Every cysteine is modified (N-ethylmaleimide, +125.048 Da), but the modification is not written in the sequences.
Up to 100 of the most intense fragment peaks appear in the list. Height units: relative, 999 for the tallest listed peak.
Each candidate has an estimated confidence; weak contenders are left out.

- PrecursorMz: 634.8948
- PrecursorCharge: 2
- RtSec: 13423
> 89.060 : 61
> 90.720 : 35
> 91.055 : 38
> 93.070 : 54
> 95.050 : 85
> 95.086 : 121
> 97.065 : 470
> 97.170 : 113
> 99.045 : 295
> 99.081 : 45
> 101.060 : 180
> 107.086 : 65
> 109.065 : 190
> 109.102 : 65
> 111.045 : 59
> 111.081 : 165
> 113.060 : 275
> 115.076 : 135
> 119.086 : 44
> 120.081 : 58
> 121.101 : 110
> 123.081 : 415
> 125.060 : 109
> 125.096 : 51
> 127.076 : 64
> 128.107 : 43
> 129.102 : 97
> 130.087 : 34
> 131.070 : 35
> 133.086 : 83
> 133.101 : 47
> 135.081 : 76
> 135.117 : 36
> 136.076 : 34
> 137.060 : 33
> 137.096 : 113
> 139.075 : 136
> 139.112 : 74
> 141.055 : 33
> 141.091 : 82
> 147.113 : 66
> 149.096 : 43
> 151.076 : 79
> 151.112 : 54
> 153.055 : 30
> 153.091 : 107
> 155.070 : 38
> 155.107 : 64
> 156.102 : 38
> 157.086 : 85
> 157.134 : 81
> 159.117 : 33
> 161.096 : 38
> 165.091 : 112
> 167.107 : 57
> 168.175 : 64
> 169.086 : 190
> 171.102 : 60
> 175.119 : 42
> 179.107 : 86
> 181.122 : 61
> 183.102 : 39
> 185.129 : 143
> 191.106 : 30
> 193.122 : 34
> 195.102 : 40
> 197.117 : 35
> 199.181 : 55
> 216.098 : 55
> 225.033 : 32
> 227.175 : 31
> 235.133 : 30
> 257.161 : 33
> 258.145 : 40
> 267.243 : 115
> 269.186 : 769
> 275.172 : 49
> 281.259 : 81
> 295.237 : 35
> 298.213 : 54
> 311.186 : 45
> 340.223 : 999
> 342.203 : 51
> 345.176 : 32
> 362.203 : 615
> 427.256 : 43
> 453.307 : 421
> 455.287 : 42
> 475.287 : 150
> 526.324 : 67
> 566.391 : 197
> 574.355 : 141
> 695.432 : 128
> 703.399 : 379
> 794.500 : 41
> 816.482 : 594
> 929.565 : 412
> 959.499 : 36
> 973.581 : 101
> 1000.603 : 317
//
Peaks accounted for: y1 +K at 147.113; y2 +Q at 275.172; y3 +S at 362.203; y4 +L at 475.287; y5 +V at 574.355; y6 +E at 703.399; y7 +I at 816.482; y8 +L at 929.565; y9 +A at 1000.603; b1 +(+42.01)-L at 156.102; b2 +I at 269.186; b3 +A at 340.223; b4 +L at 453.307; b5 +I at 566.391; b6 +E at 695.432; b7 +V at 794.500; y1-H2O at 129.102; y1-NH3 at 130.087; y2-H2O at 257.161; y2-NH3 at 258.145; y3-NH3 at 345.176; a1 at 128.107; int. IA-CO at 157.134; int. IA at 185.129; int. LI-CO at 199.181; int. SQ at 216.098; int. LI at 227.175; int. IAL at 298.213; int. IEV at 342.203; int. ALIE at 427.256; int. LIEV at 455.287
Putative IDs: {"(+42.01)-LIALIEVLSQK": "strong, 90%"}
Intensity explained: 50% | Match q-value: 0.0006 | Organism: Drosophila melanogaster | Observed mass: 1267.775 Da

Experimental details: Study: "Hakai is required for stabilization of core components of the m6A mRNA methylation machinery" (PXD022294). The material is from Drosophila melanogaster. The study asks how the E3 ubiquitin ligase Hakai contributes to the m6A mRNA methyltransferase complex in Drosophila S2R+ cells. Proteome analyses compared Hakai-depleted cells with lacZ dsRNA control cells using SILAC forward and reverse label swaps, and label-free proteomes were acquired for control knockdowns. Protein cleavage by trypsin. Instrument and fragmentation method: Q Exactive Plus, HCD.